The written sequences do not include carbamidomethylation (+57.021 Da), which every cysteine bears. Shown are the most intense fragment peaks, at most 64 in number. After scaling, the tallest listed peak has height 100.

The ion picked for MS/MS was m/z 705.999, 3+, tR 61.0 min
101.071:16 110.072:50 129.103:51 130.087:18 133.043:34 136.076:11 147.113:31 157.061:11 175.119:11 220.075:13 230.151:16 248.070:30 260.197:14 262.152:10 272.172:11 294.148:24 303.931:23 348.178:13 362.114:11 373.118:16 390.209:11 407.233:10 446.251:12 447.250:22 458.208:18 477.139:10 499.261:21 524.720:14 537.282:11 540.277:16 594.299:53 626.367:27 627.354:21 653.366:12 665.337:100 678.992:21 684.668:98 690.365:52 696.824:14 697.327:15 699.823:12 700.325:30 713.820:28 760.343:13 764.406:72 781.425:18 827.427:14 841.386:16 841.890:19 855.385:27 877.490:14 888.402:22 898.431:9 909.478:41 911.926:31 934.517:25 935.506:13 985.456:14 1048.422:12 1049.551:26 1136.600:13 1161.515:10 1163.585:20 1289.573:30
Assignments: y(1) +K at 147.113; y(2) +M(ox) at 294.148; y(3) +L at 407.233; y(5) +PW at 690.365; y(6) +H at 827.427; b(4) at 499.261; b(6) +CT at 760.343; b(7) +Q at 888.402; b(8) +C at 1048.422; b(8)^2+ at 524.720; b(9) +L at 1161.515; b(10) +Q at 1289.573; b(11)^2+ +H at 713.820; b(13)^2+ +PW at 855.385; b(14)^2+ +L at 911.926; b(15)^2+ +M(ox) at 985.456; y(1)-18 at 129.103; y(1)-17 at 130.087; y(2)-64 at 230.151; y(3)-17 at 390.209; y(5)-64 at 626.367; p-64^3+ at 684.668; p-17^3+ at 700.325; immonium Q at 101.071; immonium H at 110.072; immonium C(cam) at 133.043
Rank 1: NRLDCTQCLQHPWLM(ox)K
Assignment confidence: 99%
Close rivals: none
PTMs: oxidation on M15; Calculated monoisotopic mass: 2114.9812 Da; Measured neutral mass: 2114.975 Da; Order not fixed by the main ion series: N1-D4, C5-T6, P12-W13

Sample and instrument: Sample organism: Mus musculus. Experimental condition: genotype: wild type; health: healthy. Cleavage enzyme: trypsin. Peptides were fragmented with HCD and the spectra were recorded on Q Exactive HF-X.